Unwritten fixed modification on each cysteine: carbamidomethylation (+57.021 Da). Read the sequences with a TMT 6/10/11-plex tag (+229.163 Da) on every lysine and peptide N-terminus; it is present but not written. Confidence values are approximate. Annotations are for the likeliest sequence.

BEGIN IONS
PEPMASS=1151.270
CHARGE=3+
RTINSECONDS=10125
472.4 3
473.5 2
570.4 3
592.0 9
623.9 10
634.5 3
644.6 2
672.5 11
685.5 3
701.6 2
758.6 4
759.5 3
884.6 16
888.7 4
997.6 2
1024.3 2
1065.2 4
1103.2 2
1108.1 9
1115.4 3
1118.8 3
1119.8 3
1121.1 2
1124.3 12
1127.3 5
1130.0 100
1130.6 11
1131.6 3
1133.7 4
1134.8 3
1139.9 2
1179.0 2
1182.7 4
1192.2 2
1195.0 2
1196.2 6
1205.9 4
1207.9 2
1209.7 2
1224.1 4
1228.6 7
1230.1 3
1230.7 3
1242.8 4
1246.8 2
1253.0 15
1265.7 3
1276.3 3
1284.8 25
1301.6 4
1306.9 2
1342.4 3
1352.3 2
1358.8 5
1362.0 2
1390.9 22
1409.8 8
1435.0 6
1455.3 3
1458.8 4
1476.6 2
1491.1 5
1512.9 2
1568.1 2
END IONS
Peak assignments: b2 (472.4), y11++ (623.9), y6 (634.5), b4 (672.5), b6 (884.6), b7 (997.6), y11 (1246.8), y23++ (1284.8), b10 (1306.9), y24++ (1342.4), y25++ (1390.9), b23++ (1409.8), b11 (1435.0), y26++ (1455.3), y27++ (1491.1)
Possible identities:
- LEAEPDLPLVQPVFITVDPERDDVAAM(+15.99)AR	0.99
Elemental formula: C150[13C]4H248N37[15N]O49S; Bonds covered: 10 of 28; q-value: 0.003; Organism: Mus musculus; Residues whose order the peaks leave open: L1-E2, P8-V10, P12-D18, P19-D23, V24-R29

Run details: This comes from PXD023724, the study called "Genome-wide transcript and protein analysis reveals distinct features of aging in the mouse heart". Derived from Mus musculus. Sample conditions: strain: Diversity Outbred; material: heart; mixed in run: 10 mice of ages 6, 12 and 18 months, both sexes. Digestion protease: trypsin. The mass spectrometer used was Orbitrap Fusion, with CID as the fragmentation method. Fragment m/z values are accurate only to about 0.5.